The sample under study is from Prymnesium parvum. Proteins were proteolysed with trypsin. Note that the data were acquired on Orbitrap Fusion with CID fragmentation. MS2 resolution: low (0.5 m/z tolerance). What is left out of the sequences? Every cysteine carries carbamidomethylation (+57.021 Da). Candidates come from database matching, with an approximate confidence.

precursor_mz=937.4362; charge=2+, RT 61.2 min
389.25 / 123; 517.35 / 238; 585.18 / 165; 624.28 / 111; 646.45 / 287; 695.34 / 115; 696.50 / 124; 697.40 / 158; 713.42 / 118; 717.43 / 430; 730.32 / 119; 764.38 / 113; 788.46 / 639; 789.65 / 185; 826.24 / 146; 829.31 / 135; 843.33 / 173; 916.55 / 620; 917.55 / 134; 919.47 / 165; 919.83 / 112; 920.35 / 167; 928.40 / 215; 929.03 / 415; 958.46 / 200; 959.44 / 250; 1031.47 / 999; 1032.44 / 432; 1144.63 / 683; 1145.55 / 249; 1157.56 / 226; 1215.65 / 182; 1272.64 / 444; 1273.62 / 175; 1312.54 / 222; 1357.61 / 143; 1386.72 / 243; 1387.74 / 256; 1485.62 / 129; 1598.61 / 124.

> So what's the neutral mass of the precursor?
Evaluating 2 × (m/z − 1.00728) gives 1872.858 Da.

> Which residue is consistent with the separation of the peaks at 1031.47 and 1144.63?
The observed gap, 113.16, agrees with the residue mass of leucine or isoleucine (L/I), 113.08.

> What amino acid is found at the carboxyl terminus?
K = lysine.

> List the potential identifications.
SEAAENGAIDGAAAEQIEK, 99%

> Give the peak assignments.
389.25 [y3]; 517.35 [y4]; 646.45 [y5]; 717.43 [y6]; 788.46 [y7]; 916.55 [y9]; 1031.47 [y10]; 1144.63 [y11]; 1215.65 [y12]; 1272.64 [y13]; 1386.72 [y14]; 730.32 [b8]; 843.33 [b9]; 958.46 [b10]; 1157.56 [b13]; 1357.61 [b15]; 1485.62 [b16]; 585.18 [b6-NH3]; 713.42 [b8-NH3]; 928.40 [prec-H2O++]; 789.65 [y7 M+1]; 917.55 [y9 M+1]; 1032.44 [y10 M+1]; 1145.55 [y11 M+1]; 1273.62 [y13 M+1]; 1387.74 [y14 M+1]

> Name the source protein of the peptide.
Rab-GAP TBC domain-containing protein (AB1Y20_013312, A0AB34ILA9), residues 366 to 384.

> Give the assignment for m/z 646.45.
The peak at m/z 646.45 belongs to y5, i.e. the last 5 residues (EQIEK), charge 1+.

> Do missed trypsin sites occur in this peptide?
The peptide contains none.

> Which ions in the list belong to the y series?
y3, y4, y5, y6, y7, y9, y10, y11, y12, y13 and y14.